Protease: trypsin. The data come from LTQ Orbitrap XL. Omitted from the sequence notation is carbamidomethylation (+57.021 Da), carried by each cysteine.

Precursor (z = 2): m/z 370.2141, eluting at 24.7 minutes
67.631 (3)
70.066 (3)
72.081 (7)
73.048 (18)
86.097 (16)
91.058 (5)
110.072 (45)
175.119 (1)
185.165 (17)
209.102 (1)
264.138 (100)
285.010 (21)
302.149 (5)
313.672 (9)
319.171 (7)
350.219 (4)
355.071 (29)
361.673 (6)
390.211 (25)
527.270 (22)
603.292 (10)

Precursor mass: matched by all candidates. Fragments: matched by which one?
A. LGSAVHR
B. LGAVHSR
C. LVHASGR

LVHASGR, option C. Totals of matched b and y ions: 2 for A, 2 for B and 7 for C.

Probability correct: 99%
Identified fragments:
* 72.081 = imm(V)
* 86.097 = imm(L/I)
* 110.072 = imm(H)
* 175.119 = y1+
* 185.165 = a2+
* 209.102 = int HA
* 264.138 = y5++
* 302.149 = y3-NH3+
* 313.672 = y6++
* 319.171 = y3+
* 350.219 = b3+
* 390.211 = y4+
* 527.270 = y5+